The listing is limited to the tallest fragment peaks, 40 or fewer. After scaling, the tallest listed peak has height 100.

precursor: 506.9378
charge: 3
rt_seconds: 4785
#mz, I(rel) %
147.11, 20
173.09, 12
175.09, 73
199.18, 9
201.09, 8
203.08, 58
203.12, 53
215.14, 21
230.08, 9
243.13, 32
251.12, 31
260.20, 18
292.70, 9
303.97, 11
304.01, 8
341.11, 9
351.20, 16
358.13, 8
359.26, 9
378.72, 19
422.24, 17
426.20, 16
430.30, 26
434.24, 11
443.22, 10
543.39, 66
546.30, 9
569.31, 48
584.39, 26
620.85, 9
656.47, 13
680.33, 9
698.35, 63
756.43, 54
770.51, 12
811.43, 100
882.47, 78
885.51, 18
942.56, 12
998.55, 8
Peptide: FMELLEPLNERK
Confidence: strong
Modified residues: none
Formula: C68H111N17O20S
Calculated mass: 1517.7912 Da
Matched intensity: 16%
Backbone bonds with an ion: 5 of 11
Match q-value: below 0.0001
Organism: Bos taurus
Order taken from the database: F1-M2, E3-L4, L5-E6, P7-L8, N9-R11
Ions assigned: y6 = 756.43, a2 = 251.12, y1 = 147.11, y6++ = 378.72, y7-H2O++ = 434.24, y10++ = 620.85, y4 = 546.30, y8 = 998.55
Probable co-eluting peptide: MAIEFAGFK, 2+, precursor 507.26. Ions: b2 = 203.08, y3 = 351.20, y4 = 422.24, y5 = 569.31, y6 = 698.35, y7 = 811.43, y8 = 882.47

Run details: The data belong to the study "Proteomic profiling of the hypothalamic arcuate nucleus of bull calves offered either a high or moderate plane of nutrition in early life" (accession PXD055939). Source organism: Bos taurus. Protein digestion was performed with trypsin. Note that the data were acquired on Q Exactive HF with HCD fragmentation.